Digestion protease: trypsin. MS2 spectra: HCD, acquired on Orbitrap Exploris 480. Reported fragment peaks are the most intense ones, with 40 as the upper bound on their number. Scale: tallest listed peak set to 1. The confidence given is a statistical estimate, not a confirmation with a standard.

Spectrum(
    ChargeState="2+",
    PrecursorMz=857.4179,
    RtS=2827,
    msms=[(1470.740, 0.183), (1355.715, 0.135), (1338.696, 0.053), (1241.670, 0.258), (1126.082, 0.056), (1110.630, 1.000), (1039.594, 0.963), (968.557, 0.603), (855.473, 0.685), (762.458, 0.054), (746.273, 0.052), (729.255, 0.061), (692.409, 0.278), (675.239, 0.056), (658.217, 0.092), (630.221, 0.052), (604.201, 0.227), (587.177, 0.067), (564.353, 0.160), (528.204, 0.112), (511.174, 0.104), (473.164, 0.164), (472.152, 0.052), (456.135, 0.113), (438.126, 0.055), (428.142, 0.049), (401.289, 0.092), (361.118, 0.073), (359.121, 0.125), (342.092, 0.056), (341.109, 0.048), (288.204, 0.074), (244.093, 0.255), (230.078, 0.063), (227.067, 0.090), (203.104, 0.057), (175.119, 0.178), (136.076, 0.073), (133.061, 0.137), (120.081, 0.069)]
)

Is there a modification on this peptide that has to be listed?
No, there is none to report.

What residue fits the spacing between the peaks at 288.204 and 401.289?
Observed difference: 113.085. Matching residue: leucine or isoleucine (L/I). Residue mass: 113.084.

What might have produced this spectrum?
DQDNMAALYQYLIR
Confidence in the match: 99%

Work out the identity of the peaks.
imm Y: 136.08
y1: 175.12
b2-NH3: 227.07
int(DN): 230.08
b2: 244.09
y2: 288.20
b3-H2O: 341.11
b3-NH3: 342.09
b3: 359.12
int(DNM): 361.12
y3: 401.29
b4-NH3: 456.14
b4: 473.16
y4: 564.35
b5-NH3: 587.18
b5: 604.20
b6-NH3: 658.22
b6: 675.24
y5: 692.41
b7-NH3: 729.26
b7: 746.27
y6: 855.47
y7: 968.56
y8: 1039.59
y9: 1110.63
y10: 1241.67
y11-NH3: 1338.70
y11: 1355.72
y12: 1470.74